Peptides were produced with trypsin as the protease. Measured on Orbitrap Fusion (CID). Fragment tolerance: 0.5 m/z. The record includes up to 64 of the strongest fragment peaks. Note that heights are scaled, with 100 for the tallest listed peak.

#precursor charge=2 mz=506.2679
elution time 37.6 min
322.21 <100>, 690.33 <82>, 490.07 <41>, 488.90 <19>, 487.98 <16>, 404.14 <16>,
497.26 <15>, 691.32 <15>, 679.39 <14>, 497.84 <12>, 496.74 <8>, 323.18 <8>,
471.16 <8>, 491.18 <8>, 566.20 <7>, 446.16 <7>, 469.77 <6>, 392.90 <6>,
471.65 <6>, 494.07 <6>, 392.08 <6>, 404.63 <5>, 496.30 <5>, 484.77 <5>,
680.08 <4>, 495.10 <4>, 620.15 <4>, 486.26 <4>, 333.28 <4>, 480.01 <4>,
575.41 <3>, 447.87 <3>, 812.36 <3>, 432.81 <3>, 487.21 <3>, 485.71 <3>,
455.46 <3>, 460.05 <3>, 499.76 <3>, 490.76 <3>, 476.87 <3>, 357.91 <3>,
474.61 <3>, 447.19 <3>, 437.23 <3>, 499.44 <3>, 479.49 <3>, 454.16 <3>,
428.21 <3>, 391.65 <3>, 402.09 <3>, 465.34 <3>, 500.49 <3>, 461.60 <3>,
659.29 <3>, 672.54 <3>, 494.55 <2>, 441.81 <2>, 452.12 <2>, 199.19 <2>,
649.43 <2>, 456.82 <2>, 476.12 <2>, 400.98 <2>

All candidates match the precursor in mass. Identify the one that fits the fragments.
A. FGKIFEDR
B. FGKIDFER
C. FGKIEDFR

C, namely FGKIEDFR. Number of matched b and y ions: 6 for A, 6 for B and 10 for C.

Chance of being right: 99%
Fragment ions:
y2: 322.21
b6: 690.33
y6^2+: 404.14
precursor-18^2+: 497.26
b6 isotope: 691.32
y5: 679.39
y4: 566.20
y3: 437.23
b4-18: 428.21